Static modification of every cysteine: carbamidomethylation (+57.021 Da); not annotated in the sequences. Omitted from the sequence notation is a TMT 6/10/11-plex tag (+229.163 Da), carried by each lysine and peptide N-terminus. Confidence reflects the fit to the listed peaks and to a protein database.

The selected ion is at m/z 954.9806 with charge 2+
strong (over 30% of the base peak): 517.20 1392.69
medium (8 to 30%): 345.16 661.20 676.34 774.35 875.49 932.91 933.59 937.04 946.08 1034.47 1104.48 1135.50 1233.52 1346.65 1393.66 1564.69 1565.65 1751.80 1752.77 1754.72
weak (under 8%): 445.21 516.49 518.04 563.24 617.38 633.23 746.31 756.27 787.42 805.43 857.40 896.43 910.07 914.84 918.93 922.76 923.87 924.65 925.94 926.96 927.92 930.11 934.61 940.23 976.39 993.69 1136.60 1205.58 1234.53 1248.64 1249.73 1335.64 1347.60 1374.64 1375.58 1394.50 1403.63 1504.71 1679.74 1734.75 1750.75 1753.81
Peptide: DGDGSITTQELGTVMR, 0.99
Calculated monoisotopic mass: 1907.9461 Da | Mass error: +0.3 ppm | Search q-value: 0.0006 | Source protein: Calmodulin-like protein 3 (Calml3, Q9D6P8) | Protein positions: 23-38 | Organism: Mus musculus | Measured neutral mass: 1907.947 Da | Order not fixed by the main ion series: G2-D3, V14-M15
Annotated peaks:
563.24	y5+
676.34	y6+
805.43	y7+
933.59	y8+
1034.47	y9+
1135.50	y10+
1248.64	y11+
1335.64	y12+
1392.69	y13+
1564.69	y15+
345.16	b1+
517.20	b3+
661.20	b5+
774.35	b6+
875.49	b7+
976.39	b8+
1104.48	b9+
1233.52	b10+
1346.65	b11+
1403.63	b12+
1504.71	b13+
1734.75	b15+
787.42	y7-H2O+
1374.64	y13-H2O+
756.27	b6-H2O+
857.40	b7-H2O+
633.23	a5+
746.31	a6+
1205.58	a10+
946.08	precursor-H2O++
518.04	b3+ isotope
934.61	y8+ isotope
1136.60	y10+ isotope
1234.53	b10+ isotope
1249.73	y11+ isotope
1347.60	b11+ isotope
1393.66	y13+ isotope
1565.65	y15+ isotope

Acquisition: Taxonomy: Mus musculus. Whole eyes minus lens; reduction, alkylation, ethanol-chloroform precipitation, trypsin digestion, TMT11 labelling, pooled, high-pH reversed-phase fractionation into 12 fractions, SPS-MS3 on Orbitrap Fusion Lumos. Protease: trypsin. The fragmentation method was CID, and the measurements were made on Orbitrap Fusion Lumos. Expect fragment mass errors of up to 0.5 m/z.